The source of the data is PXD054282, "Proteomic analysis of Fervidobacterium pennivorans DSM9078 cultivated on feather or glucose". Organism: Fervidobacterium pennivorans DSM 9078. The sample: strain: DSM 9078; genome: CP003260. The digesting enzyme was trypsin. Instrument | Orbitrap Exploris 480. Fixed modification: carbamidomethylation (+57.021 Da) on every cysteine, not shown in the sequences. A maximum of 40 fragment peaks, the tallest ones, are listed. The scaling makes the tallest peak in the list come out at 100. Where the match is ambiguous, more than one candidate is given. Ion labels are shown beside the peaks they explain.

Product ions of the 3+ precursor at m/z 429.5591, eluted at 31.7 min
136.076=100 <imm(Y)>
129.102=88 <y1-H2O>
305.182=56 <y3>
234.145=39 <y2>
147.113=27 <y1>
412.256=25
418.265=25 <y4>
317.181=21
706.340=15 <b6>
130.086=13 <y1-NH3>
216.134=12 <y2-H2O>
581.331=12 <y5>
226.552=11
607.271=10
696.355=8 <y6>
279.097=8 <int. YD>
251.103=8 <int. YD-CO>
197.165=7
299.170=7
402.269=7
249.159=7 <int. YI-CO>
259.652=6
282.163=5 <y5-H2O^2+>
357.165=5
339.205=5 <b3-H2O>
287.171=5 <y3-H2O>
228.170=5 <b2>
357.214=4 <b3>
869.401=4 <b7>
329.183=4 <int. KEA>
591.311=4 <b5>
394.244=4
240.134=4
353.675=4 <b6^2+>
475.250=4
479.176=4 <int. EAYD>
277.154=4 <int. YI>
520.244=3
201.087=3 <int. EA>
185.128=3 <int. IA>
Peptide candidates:
- VKEAYDYIASK, probability 0.99
Chemical formula: C59H91N13O19
Monoisotopic mass: 1285.6554 Da
Bond coverage: 8 of 10
Protein: Purine nucleoside phosphorylase (Ferpe_0787, H9UBL1)
Measured neutral mass: 1285.655 Da
Order not shown by the fragments: V1-K2, A4-Y5